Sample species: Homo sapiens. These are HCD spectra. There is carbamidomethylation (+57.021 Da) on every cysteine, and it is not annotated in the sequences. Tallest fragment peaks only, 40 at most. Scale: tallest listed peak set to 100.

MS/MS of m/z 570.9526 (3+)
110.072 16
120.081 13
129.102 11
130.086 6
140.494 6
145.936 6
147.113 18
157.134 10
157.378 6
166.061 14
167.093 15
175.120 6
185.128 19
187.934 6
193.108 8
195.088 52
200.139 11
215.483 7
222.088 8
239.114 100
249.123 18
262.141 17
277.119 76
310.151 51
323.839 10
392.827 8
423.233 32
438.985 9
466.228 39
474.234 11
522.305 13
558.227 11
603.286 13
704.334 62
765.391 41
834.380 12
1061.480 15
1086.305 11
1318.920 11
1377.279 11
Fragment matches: 110.072 imm(H); 120.081 imm(F); 129.102 y1-H2O; 130.086 y1-NH3; 147.113 y1; 157.134 int. AL-CO; 167.093 int. HG-CO; 185.128 int. AL; 195.088 int. HG; 239.114 b2; 262.141 y2; 310.151 b3; 423.233 b4; 466.228 y4; 522.305 b5; 603.286 y5; 704.334 y6; 765.391 b7; 1061.480 y9
Top hit: THALVQDLETHGFDK - near certain, 99%
PTMs: none
Chemical formula: C75H115N21O25
Monoisotopic mass: 1709.8373 Da
Matched intensity: 67%
Precursor neutral mass: 1709.836 Da
Residues the ladder does not order: T1-H2, L8-E9, G12-F13